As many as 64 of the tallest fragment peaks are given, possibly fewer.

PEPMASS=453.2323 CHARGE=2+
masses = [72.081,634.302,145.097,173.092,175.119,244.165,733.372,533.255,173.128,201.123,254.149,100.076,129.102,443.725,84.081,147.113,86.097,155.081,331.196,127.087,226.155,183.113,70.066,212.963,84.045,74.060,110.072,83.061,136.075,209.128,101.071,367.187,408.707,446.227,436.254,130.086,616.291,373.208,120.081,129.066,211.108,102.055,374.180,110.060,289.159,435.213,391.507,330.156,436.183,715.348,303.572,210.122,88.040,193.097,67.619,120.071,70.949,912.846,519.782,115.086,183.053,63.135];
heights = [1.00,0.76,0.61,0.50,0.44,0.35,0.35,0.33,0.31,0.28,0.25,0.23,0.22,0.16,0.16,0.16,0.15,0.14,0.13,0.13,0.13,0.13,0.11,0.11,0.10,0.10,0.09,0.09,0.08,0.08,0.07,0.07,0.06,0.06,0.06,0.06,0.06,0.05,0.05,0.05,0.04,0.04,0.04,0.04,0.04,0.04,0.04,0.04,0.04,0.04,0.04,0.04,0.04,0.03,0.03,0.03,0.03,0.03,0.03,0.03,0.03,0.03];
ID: ATVTSDSPK
Reliability: secure
Other possibilities: nothing close
Mods: none
Formula: C37H64N10O16
Theoretical neutral mass: 904.4502 Da
Mass error: -0.1 ppm
Matched intensity: 71%
Cleavages seen: 7 of 8
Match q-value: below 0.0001
Explained peaks:
70.07  imm P
72.08  imm V
74.06  imm T
84.08  imm K-NH3
88.04  imm D
129.10  y1-H2O
130.09  y1-NH3
145.10  a2
147.11  y1
155.08  b2-H2O
173.09  b2
173.13  int. TV-CO
183.11  int. TV-H2O
201.12  int. TV
226.16  y2-H2O
244.17  y2
254.15  b3-H2O
331.20  y3
367.19  y7++
373.21  b4
408.71  y8-H2O++
446.23  y4
533.26  y5
616.29  y6-H2O
634.30  y6
733.37  y7

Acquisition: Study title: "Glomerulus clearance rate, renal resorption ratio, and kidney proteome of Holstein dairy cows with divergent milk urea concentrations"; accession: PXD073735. The sample was sourced from Bos taurus. Sample details: strain: German Holstein; material: kidney cortex and medulla; medium: total mixed ration, 15% crude protein. Digested with trypsin. Run on Q Exactive HF.